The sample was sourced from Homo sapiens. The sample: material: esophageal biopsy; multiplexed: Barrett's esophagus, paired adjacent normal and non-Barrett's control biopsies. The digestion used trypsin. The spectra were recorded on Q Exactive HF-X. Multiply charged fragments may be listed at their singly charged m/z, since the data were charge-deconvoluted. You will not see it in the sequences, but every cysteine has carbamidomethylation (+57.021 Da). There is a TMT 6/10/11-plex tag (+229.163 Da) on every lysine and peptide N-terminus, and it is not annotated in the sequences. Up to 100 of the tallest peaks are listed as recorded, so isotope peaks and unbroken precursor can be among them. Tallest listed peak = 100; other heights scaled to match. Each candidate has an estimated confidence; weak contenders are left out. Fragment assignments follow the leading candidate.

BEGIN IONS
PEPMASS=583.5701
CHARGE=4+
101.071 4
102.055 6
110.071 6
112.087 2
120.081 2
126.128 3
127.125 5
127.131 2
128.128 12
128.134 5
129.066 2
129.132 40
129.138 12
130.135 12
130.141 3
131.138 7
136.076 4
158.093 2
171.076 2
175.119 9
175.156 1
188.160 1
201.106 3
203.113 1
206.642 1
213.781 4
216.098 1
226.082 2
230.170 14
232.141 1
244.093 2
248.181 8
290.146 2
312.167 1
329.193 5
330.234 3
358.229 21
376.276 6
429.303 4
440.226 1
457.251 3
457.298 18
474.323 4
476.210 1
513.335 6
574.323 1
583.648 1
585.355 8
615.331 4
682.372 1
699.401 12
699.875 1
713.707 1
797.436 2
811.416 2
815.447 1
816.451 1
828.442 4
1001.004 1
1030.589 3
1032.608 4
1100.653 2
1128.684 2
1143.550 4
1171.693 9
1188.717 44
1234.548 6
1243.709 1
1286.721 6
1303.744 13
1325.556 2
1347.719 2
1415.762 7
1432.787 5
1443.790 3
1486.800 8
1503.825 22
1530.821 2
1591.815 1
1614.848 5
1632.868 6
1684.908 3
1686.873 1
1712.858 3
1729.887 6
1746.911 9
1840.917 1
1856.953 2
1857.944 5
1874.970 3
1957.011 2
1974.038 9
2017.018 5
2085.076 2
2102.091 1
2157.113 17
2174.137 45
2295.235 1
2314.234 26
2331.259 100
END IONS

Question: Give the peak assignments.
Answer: 101.071 -> imm Q; 102.055 -> imm E; 112.087 -> imm R-NH3; 120.081 -> imm F; 126.128 -> reporter ion; 127.125 -> reporter ion; 127.131 -> reporter ion; 128.128 -> reporter ion; 128.134 -> reporter ion; 129.132 -> reporter ion; 129.138 -> reporter ion; 130.135 -> reporter ion; 130.141 -> reporter ion; 131.138 -> reporter ion; 158.093 -> y1-NH3; 175.119 -> y1; 216.098 -> int. NE-CO; 226.082 -> int. NE-H2O; 230.170 -> whole tag; 232.141 -> y2; 244.093 -> int. NE; 312.167 -> y3-NH3; 329.193 -> y3; 330.234 -> a1; 358.229 -> b1; 429.303 -> a2; 440.226 -> y4-NH3; 457.251 -> y4; 457.298 -> b2; 585.355 -> b3; 682.372 -> b4-NH3; 699.401 -> b4; 811.416 -> b5-NH3; 828.442 -> b5; 1100.653 -> y7-NH3; 1143.550 -> b8; 1171.693 -> y8-NH3; 1188.717 -> y8; 1286.721 -> y9-NH3; 1303.744 -> y9; 1415.762 -> y10-NH3; 1432.787 -> y10; 1486.800 -> y11-NH3; 1503.825 -> y11; 1614.848 -> y12-H2O; 1632.868 -> y12; 1729.887 -> y13-NH3; 1746.911 -> y13; 1856.953 -> y14-H2O; 1857.944 -> y14-NH3; 1874.970 -> y14; 1957.011 -> y15-NH3; 1974.038 -> y15; 2331.259 -> prec

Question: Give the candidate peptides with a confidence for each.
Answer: QVQNEAEDAKFRQPGR (prob. 99%)

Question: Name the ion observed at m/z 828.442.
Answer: m/z: 828.442 | Ion: b5 | Description: the first 5 residues (QVQNE), charge 1+

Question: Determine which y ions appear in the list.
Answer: y1, y2, y3, y4, y8, y9, y10, y11, y12, y13, y14 and y15.

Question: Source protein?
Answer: Isoform long of Serine protease inhibitor Kazal-type 5 (SPINK5, Q9NQ38-3), residues 918 to 933.

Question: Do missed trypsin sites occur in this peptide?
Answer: 2, located after K10 and R12.